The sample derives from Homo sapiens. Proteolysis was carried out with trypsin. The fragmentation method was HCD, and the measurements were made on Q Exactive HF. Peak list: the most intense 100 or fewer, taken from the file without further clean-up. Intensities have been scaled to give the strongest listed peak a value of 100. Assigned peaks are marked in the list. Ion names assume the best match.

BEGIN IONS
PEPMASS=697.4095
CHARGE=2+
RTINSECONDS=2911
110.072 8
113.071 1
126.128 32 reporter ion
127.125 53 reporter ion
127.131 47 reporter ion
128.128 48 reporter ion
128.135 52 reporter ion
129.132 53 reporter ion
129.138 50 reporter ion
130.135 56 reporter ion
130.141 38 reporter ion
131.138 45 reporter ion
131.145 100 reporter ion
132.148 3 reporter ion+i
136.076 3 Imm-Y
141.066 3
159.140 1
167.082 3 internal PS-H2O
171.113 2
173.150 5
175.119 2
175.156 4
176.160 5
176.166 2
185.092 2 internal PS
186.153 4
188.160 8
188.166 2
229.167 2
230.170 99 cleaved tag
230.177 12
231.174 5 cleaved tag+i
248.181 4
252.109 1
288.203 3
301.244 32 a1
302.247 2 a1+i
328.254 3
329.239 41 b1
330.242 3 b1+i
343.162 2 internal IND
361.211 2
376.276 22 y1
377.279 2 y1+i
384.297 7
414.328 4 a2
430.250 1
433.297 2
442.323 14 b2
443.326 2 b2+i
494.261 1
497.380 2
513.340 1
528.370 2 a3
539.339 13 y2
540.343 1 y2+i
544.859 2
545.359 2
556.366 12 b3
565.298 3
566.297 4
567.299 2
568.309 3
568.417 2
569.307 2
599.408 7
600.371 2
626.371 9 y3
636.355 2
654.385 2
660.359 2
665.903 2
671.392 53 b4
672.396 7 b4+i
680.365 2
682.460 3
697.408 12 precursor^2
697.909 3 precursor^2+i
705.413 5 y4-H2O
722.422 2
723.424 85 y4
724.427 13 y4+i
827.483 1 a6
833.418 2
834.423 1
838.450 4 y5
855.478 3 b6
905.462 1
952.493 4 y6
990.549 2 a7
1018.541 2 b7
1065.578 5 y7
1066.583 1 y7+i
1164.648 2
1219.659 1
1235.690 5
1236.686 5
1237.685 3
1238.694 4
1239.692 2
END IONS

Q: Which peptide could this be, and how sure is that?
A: [TMT6plex]-VINDPSYK[TMT6plex]
Chance of being right: 99%

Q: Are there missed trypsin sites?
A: Missed sites: 0.

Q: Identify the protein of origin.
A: UDP-glucuronosyltransferase 2B10 (UGT2B10, P36537), residues 431 to 438 (shared; other genes: 2).

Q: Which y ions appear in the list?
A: y1, y2, y3, y4, y5, y6 and y7.